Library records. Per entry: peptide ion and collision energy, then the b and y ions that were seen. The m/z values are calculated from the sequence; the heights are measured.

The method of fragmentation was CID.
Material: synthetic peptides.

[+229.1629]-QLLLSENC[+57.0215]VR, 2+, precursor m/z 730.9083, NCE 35
[
274.187 30 [y2]
358.229 609 [b1]
434.218 60 [y3]
471.313 559 [b2]
548.261 589 [y4]
584.397 749 [b3]
677.304 170 [y5]
697.481 999 [b4]
764.336 529 [y6]
784.513 230 [b5]
877.420 689 [y7]
913.556 370 [b6]
990.504 619 [y8]
1027.599 130 [b7]
1103.588 779 [y9]
1187.629 120 [b8]
1286.698 240 [b9]
]

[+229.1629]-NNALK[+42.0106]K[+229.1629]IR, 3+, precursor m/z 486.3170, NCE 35
[
175.119 190 [y1]
288.203 70 [y2]
323.234 30 [y3^2]
344.213 80 [b1]
406.745 40 [b5^2]
408.287 50 [y4^2]
458.256 370 [b2]
464.829 270 [y5^2]
500.347 70 [y6^2]
529.293 220 [b3]
557.369 130 [y7^2]
585.374 759 [b6^2]
642.377 999 [b4]
645.461 50 [y3]
812.483 50 [b5]
815.566 80 [y4]
]

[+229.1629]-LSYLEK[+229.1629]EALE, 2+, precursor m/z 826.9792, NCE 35
[
343.254 110 [b1]
430.286 80 [b2]
593.350 80 [b3]
596.871 170 [b6^2]
696.911 999 [b8^2]
706.434 80 [b4]
753.453 799 [b9^2]
835.476 110 [b5]
947.525 60 [y6]
1060.609 50 [y7]
1223.672 20 [y8]
1310.704 60 [y9]
]

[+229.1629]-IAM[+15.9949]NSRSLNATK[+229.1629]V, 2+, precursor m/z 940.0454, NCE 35
[
343.254 143 [b1]
414.291 143 [b2]
475.344 357 [y2]
559.348 143 [y8^2]
576.392 285 [y3]
647.429 285 [y4]
659.886 143 [y10^2]
761.472 214 [y5]
762.402 143 [b5]
768.922 71 [y12^2]
874.556 214 [y6]
881.506 999 [b12^2]
918.503 428 [b6]
961.588 285 [y7]
1118.619 143 [b8]
1204.721 143 [y9]
1232.662 71 [b9]
1303.699 143 [b10]
1318.764 143 [y10]
1404.747 71 [b11]
1536.837 71 [y12]
]

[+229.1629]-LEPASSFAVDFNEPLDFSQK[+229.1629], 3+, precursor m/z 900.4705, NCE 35
[
343.254 254 [b1]
376.276 745 [y1]
427.234 17 [y5^2]
472.297 220 [b2]
483.777 34 [y6^2]
504.334 237 [y2]
532.303 339 [y7^2]
569.350 68 [b3]
591.366 339 [y3]
596.824 68 [y8^2]
640.387 203 [b4]
653.846 85 [y9^2]
727.419 135 [b5]
738.435 220 [y4]
784.893 203 [y11^2]
814.451 322 [b6]
834.428 237 [y12^2]
853.462 305 [y5]
869.946 288 [y13^2]
943.480 135 [y14^2]
961.519 186 [b7]
966.546 186 [y6]
986.996 85 [y15^2]
1030.512 68 [y16^2]
1032.556 203 [b8]
1063.599 999 [y7]
1066.031 102 [y17^2]
1114.557 85 [y18^2]
1131.625 322 [b9]
1179.079 102 [y19^2]
1192.641 152 [y8]
1246.652 220 [b10]
1306.684 102 [y9]
1393.720 152 [b11]
1453.752 51 [y10]
1507.763 34 [b12]
1568.779 68 [y11]
1636.806 186 [b13]
]

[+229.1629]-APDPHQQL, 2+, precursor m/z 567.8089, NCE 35
[
388.219 10 [y3]
438.232 20 [b6^2]
502.262 30 [b7^2]
513.287 999 [b3]
622.331 839 [y5]
747.399 20 [b5]
875.457 10 [b6]
]

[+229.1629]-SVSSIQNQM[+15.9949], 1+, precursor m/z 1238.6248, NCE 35
[
416.271 80 [b2]
503.303 110 [b3]
536.213 20 [y4]
590.335 190 [b4]
649.297 10 [y5]
703.419 400 [b5]
823.361 30 [y7]
831.477 519 [b6]
922.430 30 [y8]
945.520 390 [b7]
1073.579 999 [b8]
]

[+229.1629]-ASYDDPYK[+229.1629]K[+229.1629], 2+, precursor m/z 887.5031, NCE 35
[
301.207 20 [b1]
376.276 80 [y1]
388.239 20 [b2]
497.328 300 [y4^2]
551.303 30 [b3]
554.842 90 [y5^2]
666.330 280 [b4]
699.869 50 [b8^2]
733.534 70 [y2]
737.403 40 [y8^2]
781.357 919 [b5]
878.409 509 [b6]
896.597 10 [y3]
993.650 999 [y4]
1041.473 40 [b7]
1108.677 240 [y5]
1223.704 30 [y6]
1386.767 30 [y7]
1398.731 30 [b8]
1473.799 30 [y8]
]

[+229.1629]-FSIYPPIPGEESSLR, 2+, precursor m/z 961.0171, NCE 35
[
377.239 70 [b1]
462.267 40 [y4]
464.271 180 [b2]
577.355 340 [b3]
591.310 80 [y5]
720.352 10 [y6]
740.418 709 [b4]
772.901 50 [y14^2]
837.471 30 [b5]
874.427 250 [y8]
987.511 10 [y9]
1047.608 160 [b7]
1084.563 90 [y10]
1181.616 999 [y11]
1330.724 30 [b10]
1344.679 270 [y12]
1457.763 60 [y13]
1459.767 30 [b11]
1544.796 110 [y14]
1546.799 10 [b12]
1746.915 20 [b14]
]

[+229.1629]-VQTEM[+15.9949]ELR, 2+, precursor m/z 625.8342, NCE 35
[
288.203 999 [y2]
329.239 160 [b1]
417.246 40 [y3]
457.297 90 [b2]
558.345 90 [b3]
564.281 250 [y4]
687.387 360 [b4]
693.324 10 [y5]
794.371 50 [y6]
834.423 60 [b5]
922.430 180 [y7]
963.465 699 [b6]
1076.550 150 [b7]
]